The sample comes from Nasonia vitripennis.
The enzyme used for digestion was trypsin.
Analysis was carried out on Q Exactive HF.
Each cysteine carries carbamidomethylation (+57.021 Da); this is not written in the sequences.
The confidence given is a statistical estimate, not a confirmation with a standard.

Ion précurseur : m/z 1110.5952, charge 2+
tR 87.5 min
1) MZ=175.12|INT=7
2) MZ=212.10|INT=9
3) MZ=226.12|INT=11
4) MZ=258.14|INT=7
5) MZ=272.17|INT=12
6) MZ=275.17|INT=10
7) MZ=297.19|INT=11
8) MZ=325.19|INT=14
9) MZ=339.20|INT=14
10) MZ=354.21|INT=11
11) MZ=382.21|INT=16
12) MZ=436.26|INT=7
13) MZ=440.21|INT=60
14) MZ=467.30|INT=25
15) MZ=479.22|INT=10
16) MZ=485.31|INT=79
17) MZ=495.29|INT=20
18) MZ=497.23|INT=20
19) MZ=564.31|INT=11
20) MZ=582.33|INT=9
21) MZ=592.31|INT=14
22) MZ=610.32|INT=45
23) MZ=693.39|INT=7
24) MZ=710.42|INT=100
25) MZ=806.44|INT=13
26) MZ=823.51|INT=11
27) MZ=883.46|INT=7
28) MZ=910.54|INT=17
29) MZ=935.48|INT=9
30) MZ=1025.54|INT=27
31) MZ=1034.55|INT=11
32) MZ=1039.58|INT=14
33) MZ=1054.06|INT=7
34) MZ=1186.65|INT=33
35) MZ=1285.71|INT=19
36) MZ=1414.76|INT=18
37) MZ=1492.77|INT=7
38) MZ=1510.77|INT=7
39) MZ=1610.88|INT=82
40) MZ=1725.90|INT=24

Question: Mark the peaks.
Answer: [(275.17, "y2"), (485.31, "y4"), (710.42, "y6"), (823.51, "y7"), (910.54, "y8"), (1039.58, "y9"), (1186.65, "y10"), (1285.71, "y11"), (1414.76, "y12"), (1610.88, "y14"), (1725.90, "y15"), (1025.54, "y19^2"), (1054.06, "y20^2"), (325.19, "b4"), (382.21, "b5"), (495.29, "b6"), (610.32, "b7"), (806.44, "b9"), (935.48, "b10"), (1034.55, "b11"), (1510.77, "b15"), (258.14, "y2-NH3"), (467.30, "y4-H2O"), (693.39, "y6-NH3"), (592.31, "b7-H2O"), (1492.77, "b15-H2O"), (297.19, "a4"), (354.21, "a5"), (582.33, "a7"), (212.10, "internal GPG"), (226.12, "internal PQ"), (339.20, "internal LPQ"), (436.26, "internal LPQP"), (440.21, "internal PGGLD"), (564.31, "internal PQPLQ")]

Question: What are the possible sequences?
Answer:
  LGPGGLDPVEVFESLPQPLQK [99%]

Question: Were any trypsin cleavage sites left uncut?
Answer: The peptide contains none.

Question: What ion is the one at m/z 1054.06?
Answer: The peak at m/z 1054.06 comes from y20^2, that is, the last 20 residues (GPGGLDPVEVFESLPQPLQK), charge 2+.

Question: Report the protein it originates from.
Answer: Hsp90 co-chaperone Cdc37 (A0A7M7QWB7), residues 290 to 310; number of other genes with the same peptide: 1.

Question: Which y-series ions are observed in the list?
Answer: y2, y4, y6, y7, y8, y9, y10, y11, y12, y14, y15, y19 and y20.